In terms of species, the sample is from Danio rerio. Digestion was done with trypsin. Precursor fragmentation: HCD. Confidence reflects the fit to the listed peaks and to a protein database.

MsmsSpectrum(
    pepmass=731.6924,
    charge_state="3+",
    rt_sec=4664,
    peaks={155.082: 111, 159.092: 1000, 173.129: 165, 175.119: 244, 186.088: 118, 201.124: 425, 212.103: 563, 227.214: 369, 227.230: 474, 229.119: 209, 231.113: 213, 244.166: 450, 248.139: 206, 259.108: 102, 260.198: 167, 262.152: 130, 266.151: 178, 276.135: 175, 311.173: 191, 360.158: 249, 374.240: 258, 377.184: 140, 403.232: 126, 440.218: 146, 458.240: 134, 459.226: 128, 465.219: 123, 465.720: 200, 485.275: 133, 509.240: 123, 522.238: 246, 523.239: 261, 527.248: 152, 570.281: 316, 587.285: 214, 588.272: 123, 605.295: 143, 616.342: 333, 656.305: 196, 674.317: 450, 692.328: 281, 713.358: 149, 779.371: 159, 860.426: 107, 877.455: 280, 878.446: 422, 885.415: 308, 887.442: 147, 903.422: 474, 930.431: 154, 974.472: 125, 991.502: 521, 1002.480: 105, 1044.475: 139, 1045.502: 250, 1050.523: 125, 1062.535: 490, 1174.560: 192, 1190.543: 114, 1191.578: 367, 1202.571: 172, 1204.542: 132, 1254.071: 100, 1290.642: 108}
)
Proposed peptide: QFTVESPNVEANFNNQNLK - confident
PTMs: none
Elemental formula: C95H145N27O33
Monoisotopic mass: 2192.0498 Da
Intensity explained: 57%
Backbone bonds with an ion: 12 of 18
Species: Danio rerio
Observed mass: 2192.055 Da
Marked peaks: 212.103 -> internal PN; 991.502 -> y8; 1062.535 -> y9; 903.422 -> b8; 674.317 -> b6-H2O; 201.124 -> internal TV; 1191.578 -> y10; 616.342 -> y5; 885.415 -> b8-H2O; 692.328 -> b6; 877.455 -> y7; 374.240 -> y3; 1045.502 -> y9-NH3; 360.158 -> b3-NH3; 587.285 -> b5-H2O; 229.119 -> internal VE; 248.139 -> a2; 1174.560 -> y10-NH3; 311.173 -> internal PNV; 276.135 -> b2; 1202.571 -> b11; 260.198 -> y2; 173.129 -> internal TV-CO; 713.358 -> y6-NH3; 440.218 -> internal PNVE; 605.295 -> b5; 377.184 -> b3; 458.240 -> b4-H2O; 485.275 -> y4-NH3; 459.226 -> b4-NH3; 974.472 -> y8-NH3; 588.272 -> b5-NH3; 186.088 -> internal AN; 1290.642 -> y11; 860.426 -> y7-NH3; 259.108 -> b2-NH3